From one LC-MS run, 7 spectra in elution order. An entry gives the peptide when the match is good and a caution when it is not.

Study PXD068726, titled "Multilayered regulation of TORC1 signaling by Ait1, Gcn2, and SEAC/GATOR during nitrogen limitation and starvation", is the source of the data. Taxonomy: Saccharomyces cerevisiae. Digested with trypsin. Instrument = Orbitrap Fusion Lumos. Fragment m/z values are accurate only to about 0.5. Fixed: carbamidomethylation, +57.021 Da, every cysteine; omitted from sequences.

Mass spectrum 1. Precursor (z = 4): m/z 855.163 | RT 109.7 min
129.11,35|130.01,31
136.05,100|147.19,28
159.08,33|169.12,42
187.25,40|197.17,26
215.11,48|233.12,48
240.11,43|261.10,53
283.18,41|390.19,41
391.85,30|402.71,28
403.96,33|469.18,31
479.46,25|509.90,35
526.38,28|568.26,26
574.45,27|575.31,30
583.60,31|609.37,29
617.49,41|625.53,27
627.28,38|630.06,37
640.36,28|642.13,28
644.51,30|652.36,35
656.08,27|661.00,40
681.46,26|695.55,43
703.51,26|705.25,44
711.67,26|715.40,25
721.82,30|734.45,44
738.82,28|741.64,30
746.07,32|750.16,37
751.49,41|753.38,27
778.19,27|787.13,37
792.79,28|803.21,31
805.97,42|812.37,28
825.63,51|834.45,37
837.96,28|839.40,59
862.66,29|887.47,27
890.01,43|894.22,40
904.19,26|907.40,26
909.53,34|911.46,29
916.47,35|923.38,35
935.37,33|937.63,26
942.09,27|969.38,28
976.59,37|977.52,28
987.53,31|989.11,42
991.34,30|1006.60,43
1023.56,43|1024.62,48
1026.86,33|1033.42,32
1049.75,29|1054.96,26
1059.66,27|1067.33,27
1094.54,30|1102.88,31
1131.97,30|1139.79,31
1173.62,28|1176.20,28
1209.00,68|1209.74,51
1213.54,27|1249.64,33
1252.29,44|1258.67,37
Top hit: M(ox)LEEGNNVYEIQDLEKRS(ph)PVIGSSLENEK at M+1
Confidence: 0.65
Other contenders: other, 0.35
Precursor neutral mass: 3416.623 Da (M+1 peak)
Interpreted peaks: 129.11 (y1-H2O), 136.05 (imm(Y)), 147.19 (y1), 233.12 (a2), 261.10 (b2), 390.19 (y3 or b3), 741.64 (y19+++), 812.37 (y14++), 942.09 (y17-H3PO4++ or y24-H2O+++), 976.59 (y9), 977.52 (y9 isotope), 991.34 (y17++), 1054.96 (y18++), 1176.20 (y20++)

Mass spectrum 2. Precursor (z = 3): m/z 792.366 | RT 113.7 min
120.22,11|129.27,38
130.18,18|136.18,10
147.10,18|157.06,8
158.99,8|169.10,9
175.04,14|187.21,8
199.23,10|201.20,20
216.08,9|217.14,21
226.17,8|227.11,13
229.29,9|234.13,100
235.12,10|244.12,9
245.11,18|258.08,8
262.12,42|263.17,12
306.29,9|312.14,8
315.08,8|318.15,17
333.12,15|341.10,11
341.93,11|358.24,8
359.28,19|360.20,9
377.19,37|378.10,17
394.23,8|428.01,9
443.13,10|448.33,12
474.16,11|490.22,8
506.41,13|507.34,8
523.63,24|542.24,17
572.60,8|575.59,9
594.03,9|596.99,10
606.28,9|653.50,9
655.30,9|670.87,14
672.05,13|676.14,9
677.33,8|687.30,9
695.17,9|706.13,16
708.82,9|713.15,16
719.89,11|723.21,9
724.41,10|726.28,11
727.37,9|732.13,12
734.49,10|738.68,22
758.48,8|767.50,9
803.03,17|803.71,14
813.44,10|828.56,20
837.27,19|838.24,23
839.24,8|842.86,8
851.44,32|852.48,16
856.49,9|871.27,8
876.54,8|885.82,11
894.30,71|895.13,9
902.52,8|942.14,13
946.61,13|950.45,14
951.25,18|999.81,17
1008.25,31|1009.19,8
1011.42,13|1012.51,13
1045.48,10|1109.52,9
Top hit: NFDIIS(ph)ENSNDVRGGLDDVSK at M+1
Confidence: 0.70
Other contenders: NFDIISENS(ph)NDVRGGLDDVSK at M+1, 0.30
Taxon: Saccharomyces cerevisiae
Precursor neutral mass: 2374.076 Da (M+1 peak)
Interpreted peaks for the first candidate: 120.22 (imm(F)), 129.27 (y1-H2O), 147.10 (y1), 234.13 (y2), 244.12 (b2-H2O), 262.12 (b2), 333.12 (y3), 358.24 (y7-H2O++), 377.19 (b3), 448.33 (y4), 490.22 (b4), 523.63 (y10++), 738.68 (y14++), 803.03 (y15++), 894.30 (y17-H3PO4++), 946.61 (y9), 1008.25 (y19-H3PO4++), 1045.48 (y10)

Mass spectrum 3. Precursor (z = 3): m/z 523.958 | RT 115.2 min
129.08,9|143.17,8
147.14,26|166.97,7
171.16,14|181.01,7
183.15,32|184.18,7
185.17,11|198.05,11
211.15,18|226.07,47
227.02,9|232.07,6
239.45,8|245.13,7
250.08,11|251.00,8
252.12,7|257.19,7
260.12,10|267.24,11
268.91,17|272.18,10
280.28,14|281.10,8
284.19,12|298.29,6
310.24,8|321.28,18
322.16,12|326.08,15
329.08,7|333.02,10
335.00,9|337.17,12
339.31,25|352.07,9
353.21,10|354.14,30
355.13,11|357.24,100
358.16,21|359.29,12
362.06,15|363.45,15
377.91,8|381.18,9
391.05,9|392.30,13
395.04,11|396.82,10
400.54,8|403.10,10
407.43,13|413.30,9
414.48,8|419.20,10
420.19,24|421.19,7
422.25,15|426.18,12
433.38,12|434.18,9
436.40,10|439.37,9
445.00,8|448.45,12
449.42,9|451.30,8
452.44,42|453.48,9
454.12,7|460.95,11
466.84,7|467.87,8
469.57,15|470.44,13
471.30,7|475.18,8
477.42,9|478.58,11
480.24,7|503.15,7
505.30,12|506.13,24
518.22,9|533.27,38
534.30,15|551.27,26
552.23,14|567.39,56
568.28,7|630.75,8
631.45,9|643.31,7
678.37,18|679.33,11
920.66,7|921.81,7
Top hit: VATPS(ph)IPQQPIPLK at M+1
Confidence: 0.50
Other contenders: VAT(ph)PSIPQQPIPLK at M+1, 0.45
Taxon: Saccharomyces cerevisiae
Precursor neutral mass: 1568.852 Da (M+1 peak)
Interpreted peaks for the first candidate: 143.17 (a2), 147.14 (y1), 171.16 (b2), 260.12 (y2), 272.18 (b3), 357.24 (y3), 358.16 (y3 isotope), 460.95 (y8++), 551.27 (b6-H3PO4), 567.39 (y5), 568.28 (y5 isotope), 920.66 (y8)

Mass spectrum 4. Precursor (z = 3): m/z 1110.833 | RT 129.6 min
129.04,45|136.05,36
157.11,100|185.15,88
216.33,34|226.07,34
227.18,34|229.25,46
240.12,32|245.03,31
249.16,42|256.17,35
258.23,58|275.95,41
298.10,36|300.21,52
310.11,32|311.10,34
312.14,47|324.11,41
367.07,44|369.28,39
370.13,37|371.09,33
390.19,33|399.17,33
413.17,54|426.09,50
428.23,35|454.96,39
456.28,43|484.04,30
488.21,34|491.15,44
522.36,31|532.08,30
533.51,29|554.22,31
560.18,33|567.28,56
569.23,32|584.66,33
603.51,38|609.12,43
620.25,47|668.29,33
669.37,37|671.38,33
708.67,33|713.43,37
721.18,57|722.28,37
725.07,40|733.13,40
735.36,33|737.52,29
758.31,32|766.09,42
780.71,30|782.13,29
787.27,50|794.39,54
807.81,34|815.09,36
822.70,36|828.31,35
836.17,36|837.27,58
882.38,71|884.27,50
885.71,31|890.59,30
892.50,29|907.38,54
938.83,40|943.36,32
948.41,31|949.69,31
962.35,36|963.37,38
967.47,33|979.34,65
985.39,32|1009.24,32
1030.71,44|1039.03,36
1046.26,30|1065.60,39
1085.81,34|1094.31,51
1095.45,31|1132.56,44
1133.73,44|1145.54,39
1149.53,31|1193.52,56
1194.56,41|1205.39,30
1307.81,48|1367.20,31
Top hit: AIIDADS(ph)ITQHPDFQQYLNTAADTDDNEK at M+1
Confidence: 0.45
Other contenders: AIIDADSIT(ph)QHPDFQQYLNTAADTDDNEK at M+1, 0.40; AIIDADSITQHPDFQQYLNT(ph)AADTDDNEK at M+1, 0.05
Taxon: Saccharomyces cerevisiae
Precursor neutral mass: 3329.477 Da (M+1 peak)
Interpreted peaks for the first candidate: 136.05 (imm(Y)), 157.11 (a2), 185.15 (b2), 390.19 (y3), 413.17 (b4), 620.25 (y5), 668.29 (b7-H3PO4), 721.18 (y6), 907.38 (y8), 1193.52 (y11), 1194.56 (y11 isotope)

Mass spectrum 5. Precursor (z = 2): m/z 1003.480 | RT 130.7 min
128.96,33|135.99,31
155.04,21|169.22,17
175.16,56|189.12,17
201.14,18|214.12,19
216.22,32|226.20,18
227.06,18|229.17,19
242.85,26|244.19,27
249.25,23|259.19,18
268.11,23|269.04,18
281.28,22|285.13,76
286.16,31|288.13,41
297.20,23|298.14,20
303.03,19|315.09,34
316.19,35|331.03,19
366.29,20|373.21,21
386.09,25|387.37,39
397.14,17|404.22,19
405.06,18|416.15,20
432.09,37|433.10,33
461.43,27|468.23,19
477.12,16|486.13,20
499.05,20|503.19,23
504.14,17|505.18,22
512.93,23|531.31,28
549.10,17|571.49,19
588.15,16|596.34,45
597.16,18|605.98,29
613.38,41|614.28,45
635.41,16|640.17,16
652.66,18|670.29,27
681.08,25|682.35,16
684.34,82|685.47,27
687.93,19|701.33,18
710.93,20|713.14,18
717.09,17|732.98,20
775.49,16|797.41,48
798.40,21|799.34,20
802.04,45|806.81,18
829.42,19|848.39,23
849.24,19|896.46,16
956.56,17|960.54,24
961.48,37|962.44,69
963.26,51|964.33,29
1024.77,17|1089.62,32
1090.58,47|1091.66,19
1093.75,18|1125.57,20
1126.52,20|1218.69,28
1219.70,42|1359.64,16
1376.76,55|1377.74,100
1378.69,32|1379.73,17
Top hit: TNS(ph)FVGTEEYIAPEVIR at M+1
Confidence: 0.70
Other contenders: TNSFVGT(ph)EEYIAPEVIR at M+1, 0.15; T(ph)NSFVGTEEYIAPEVIR at M+1, 0.10
Precursor neutral mass: 2004.945 Da (M+1 peak)
Interpreted peaks for the first candidate: 135.99 (imm(Y)), 175.16 (y1), 216.22 (b2), 285.13 (b3-H3PO4), 288.13 (y2), 387.37 (y3), 432.09 (b4-H3PO4), 531.31 (b5-H3PO4), 613.38 (y5), 684.34 (y6), 685.47 (y6 isotope), 797.41 (y7), 798.40 (y7 isotope), 960.54 (y8), 1089.62 (y9), 1218.69 (y10), 1376.76 (y12)

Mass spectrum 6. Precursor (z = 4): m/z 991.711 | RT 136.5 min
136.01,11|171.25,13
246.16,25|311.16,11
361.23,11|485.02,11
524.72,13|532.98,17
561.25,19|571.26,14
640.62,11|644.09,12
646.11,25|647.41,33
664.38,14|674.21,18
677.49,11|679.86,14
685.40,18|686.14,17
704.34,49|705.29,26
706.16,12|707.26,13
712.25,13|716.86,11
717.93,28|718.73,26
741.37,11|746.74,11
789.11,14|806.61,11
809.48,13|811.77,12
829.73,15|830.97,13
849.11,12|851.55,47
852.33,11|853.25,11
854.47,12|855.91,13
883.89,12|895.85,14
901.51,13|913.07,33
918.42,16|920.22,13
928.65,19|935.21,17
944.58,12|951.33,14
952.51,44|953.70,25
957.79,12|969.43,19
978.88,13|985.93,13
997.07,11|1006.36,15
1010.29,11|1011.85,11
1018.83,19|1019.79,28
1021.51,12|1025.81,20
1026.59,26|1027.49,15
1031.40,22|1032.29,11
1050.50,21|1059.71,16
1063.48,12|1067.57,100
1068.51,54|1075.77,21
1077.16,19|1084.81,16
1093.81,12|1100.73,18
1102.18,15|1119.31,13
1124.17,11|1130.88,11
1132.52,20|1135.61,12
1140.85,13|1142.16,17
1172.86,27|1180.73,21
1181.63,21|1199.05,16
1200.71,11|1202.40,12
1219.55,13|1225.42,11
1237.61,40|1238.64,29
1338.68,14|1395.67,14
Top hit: QT(ph)RTGNQS(ph)ISDKYSDLNTLLATGTGIDTFGNTGEAR at M+1
Confidence: 0.20
Other contenders: QTRT(ph)GNQS(ph)ISDKYSDLNTLLATGTGIDTFGNTGEAR at M+1, 0.20; QT(ph)RTGNQSIS(ph)DKYSDLNTLLATGTGIDTFGNTGEAR at M+1, 0.10; QTRT(ph)GNQSIS(ph)DKYSDLNTLLATGTGIDTFGNTGEAR at M+1, 0.10; other, 0.40
Precursor neutral mass: 3962.815 Da (M+1 peak)
Interpreted peaks for the first candidate: 136.01 (imm(Y)), 246.16 (y2), 647.41 (y6), 704.34 (y7), 705.29 (y7 isotope), 851.55 (y8), 952.51 (y9), 953.70 (y9 isotope), 1050.50 (y10-NH3), 1067.57 (y10), 1068.51 (y10 isotope), 1119.31 (y22++), 1135.61 (b10-H3PO4), 1142.16 (b19++), 1180.73 (y11), 1237.61 (y12), 1238.64 (y12 isotope), 1338.68 (y13), 1395.67 (y14)

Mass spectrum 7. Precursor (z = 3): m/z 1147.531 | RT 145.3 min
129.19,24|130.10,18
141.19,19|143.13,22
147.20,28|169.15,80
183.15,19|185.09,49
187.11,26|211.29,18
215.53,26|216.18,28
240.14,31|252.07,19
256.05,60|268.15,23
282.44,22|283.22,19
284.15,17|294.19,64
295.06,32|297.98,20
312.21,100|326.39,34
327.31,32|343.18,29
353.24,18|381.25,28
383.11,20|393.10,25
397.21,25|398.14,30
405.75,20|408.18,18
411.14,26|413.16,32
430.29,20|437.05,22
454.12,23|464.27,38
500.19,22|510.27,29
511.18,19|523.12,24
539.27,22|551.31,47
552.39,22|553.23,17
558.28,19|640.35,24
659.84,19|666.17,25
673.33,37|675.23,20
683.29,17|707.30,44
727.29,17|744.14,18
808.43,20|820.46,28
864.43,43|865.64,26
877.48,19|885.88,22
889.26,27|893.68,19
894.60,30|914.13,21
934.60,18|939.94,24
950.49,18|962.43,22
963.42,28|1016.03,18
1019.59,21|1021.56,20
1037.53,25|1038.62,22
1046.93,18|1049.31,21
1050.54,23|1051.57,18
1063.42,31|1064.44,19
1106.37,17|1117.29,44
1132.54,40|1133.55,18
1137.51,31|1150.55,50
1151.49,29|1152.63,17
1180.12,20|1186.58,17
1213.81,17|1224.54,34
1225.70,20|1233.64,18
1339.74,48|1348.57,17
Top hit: IPAVEYFGGESPVDVQSQVDSSSVS(ph)EDSAVFK at M+1
Confidence: 0.98
Other contenders: none in contention
Explained intensity: 32%
Taxon: Saccharomyces cerevisiae
Precursor neutral mass: 3439.571 Da (M+1 peak)
Interpreted peaks: 147.20 (y1), 183.15 (a2), 294.19 (y2), 353.24 (a4), 381.25 (b4), 393.10 (y3), 398.14 (y7++), 464.27 (y4), 510.27 (b5), 551.31 (y5), 552.39 (y5 isotope), 673.33 (b6), 820.46 (b7), 864.43 (y8-H3PO4), 877.48 (b8), 934.60 (b9), 962.43 (y8), 963.42 (y9-H3PO4), 1050.54 (y10-H3PO4), 1051.57 (y10-H3PO4 isotope), 1063.42 (b10), 1064.44 (b10 isotope), 1132.54 (b11-H2O), 1133.55 (b11-H2O isotope), 1137.51 (y11-H3PO4 or b22-H2O++), 1150.55 (b11), 1151.49 (b11 isotope), 1224.54 (y12-H3PO4), 1225.70 (y12-H3PO4 isotope)